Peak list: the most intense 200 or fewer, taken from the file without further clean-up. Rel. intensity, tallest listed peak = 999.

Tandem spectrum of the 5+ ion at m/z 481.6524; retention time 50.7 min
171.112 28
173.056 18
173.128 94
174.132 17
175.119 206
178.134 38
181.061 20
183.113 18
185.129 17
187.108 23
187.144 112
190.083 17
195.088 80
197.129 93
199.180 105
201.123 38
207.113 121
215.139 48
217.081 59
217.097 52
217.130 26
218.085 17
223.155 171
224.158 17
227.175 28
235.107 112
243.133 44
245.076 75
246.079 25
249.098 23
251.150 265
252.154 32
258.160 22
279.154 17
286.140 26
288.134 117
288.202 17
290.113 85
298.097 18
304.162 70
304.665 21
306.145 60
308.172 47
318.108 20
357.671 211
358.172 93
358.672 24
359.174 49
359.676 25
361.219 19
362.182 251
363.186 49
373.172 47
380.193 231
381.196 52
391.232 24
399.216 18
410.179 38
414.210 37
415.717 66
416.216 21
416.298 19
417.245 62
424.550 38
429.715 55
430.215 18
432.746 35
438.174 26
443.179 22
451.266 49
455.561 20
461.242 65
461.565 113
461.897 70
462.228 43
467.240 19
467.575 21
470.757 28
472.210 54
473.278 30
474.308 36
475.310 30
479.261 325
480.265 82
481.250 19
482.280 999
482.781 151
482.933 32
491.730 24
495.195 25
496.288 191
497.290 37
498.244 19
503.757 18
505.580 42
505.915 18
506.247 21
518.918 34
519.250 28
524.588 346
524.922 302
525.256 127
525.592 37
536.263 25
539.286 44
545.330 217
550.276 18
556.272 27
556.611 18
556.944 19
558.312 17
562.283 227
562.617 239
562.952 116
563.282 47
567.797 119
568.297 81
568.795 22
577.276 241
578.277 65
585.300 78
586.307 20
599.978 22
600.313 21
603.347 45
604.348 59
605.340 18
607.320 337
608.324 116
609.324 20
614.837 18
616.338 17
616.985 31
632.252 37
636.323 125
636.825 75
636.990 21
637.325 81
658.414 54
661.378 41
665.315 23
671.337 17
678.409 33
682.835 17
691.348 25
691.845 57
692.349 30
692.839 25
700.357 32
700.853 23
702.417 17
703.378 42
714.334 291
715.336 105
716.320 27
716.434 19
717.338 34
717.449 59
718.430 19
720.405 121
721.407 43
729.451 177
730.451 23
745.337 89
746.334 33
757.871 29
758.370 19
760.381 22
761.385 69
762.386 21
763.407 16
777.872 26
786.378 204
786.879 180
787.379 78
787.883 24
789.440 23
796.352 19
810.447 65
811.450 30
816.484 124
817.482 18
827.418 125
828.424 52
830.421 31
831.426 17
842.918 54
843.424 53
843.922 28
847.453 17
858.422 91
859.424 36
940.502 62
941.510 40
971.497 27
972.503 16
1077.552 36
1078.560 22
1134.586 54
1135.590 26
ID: HIEVQILGDQHGHLIHC(+57.02)LER (near certain)
Elemental formula: C104H166N34O30S | Calculated mass: 2403.2230 Da | Mass error: +1.1 ppm | Share of listed intensity explained: 56% | Order taken from the database: H1-I2
Marked peaks:
ion	m/z
int LG	171.112
int GD	173.056
y1	175.119
int HG	195.088
int IL-CO	199.180
int IE-CO	215.139
a2	223.155
a2 isotope	224.158
int IL	227.175
int IE	243.133
b2	251.150
b2 isotope	252.154
int LGD	286.140
int HC(+57.02)	298.097
y2	304.162
int GHL	308.172
y5 2+	357.671
y5 2+ isotope	358.172
y5 2+ 2nd isotope	358.672
b3-H2O	362.182
b3-H2O isotope	363.186
b3	380.193
b3 isotope	381.196
y6 2+	414.210
y3	417.245
y10 3+	424.550
int GDQH	438.174
a4	451.266
y11 3+	467.240
y11 3+ isotope	467.575
y7 2+	470.757
b4	479.261
b4 isotope	480.265
y12 3+	505.580
y12 3+ isotope	505.915
y12 3+ 2nd isotope	506.247
y13 3+	524.588
y13 3+ isotope	524.922
y13 3+ 2nd isotope	525.256
y13 3+ 3rd isotope	525.592
y8 2+	539.286
y14 3+	562.283
y14 3+ isotope	562.617
y14 3+ 2nd isotope	562.952
y14 3+ 3rd isotope	563.282
y9 2+	567.797
y9 2+ isotope	568.297
y9 2+ 2nd isotope	568.795
y4	577.276
y4 isotope	578.277
y15 3+	599.978
y15 3+ isotope	600.313
b5	607.320
b5 isotope	608.324
b5 2nd isotope	609.324
y10 2+	636.323
y10 2+ isotope	636.825
y10 2+ 2nd isotope	637.325
y11-H2O 2+	691.348
y11-NH3 2+	691.845
y11-NH3 2+ isotope	692.349
y11 2+	700.357
y11 2+ isotope	700.853
b6-NH3	703.378
y5	714.334
y5 isotope	715.336
b6	720.405
b6 isotope	721.407
y12 2+	757.871
y12 2+ isotope	758.370
y13-NH3 2+	777.872
y13 2+	786.378
y13 2+ isotope	786.879
y13 2+ 2nd isotope	787.379
y13 2+ 3rd isotope	787.883
y6	827.418
y6 isotope	828.424
y14 2+	842.918
y14 2+ isotope	843.424
y14 2+ 2nd isotope	843.922
y7	940.502
y7 isotope	941.510
y8	1077.552
y8 isotope	1078.560
y9	1134.586
y9 isotope	1135.590

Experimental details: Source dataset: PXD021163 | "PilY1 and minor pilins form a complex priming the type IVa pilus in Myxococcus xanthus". The origin of the sample is Myxococcus xanthus DK 1622. The protease used was trypsin. MS/MS acquired on Q Exactive.